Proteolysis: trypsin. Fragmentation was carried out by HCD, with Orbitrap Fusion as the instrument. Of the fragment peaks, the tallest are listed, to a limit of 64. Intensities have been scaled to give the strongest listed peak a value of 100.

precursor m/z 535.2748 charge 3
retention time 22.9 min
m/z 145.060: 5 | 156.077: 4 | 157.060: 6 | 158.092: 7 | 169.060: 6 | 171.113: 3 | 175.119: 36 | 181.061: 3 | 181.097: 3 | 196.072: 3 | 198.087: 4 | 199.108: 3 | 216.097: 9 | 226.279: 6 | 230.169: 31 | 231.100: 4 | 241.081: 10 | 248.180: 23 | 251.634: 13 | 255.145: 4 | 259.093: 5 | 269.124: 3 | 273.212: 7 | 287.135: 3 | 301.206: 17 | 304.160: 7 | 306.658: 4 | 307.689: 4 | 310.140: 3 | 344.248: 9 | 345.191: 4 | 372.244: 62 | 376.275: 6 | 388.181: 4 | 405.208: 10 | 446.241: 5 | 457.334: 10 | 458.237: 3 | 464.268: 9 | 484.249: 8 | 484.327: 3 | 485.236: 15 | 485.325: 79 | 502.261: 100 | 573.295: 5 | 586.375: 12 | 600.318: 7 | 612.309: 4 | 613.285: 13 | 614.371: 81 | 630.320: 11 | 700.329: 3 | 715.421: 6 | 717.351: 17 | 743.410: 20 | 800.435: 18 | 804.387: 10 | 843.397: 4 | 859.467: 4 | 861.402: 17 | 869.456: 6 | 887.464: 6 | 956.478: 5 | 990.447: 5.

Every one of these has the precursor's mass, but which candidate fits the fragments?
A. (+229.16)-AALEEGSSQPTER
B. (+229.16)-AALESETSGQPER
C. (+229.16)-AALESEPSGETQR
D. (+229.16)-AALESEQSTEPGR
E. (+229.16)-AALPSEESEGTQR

It is A, (+229.16)-AALEEGSSQPTER. Compare the matched b and y ions: 17 for A, 7 for B, 6 for C, 7 for D and 4 for E.

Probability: 99%
Annotation: internal GS = 145.060, y1-NH3 = 158.092, internal PT-CO = 171.113, y1 = 175.119, internal PT-H2O = 181.097, internal SQ-H2O = 198.087, internal PT = 199.108, internal SQ = 216.097, whole tag = 230.169, internal EE-H2O = 241.081, y4^2 = 251.634, internal EE = 259.093, a1 = 273.212, y2-NH3 = 287.135, b1 = 301.206, y2 = 304.160, y5-H2O^2 = 306.658, a2 = 344.248, b2 = 372.244, y3-NH3 = 388.181, y3 = 405.208, a3 = 457.334, y4-H2O = 484.249, y4-NH3 = 485.236, b3 = 485.325, y4 = 502.261, a4 = 586.375, y5-H2O = 612.309, b4 = 614.371, y5 = 630.320, y6-NH3 = 700.329, a5 = 715.421, y6 = 717.351, b5 = 743.410, b6 = 800.435, y7 = 804.387, y8-H2O = 843.397, a7 = 859.467, y8 = 861.402, b7-H2O = 869.456, b7 = 887.464, b8-H2O = 956.478, y9 = 990.447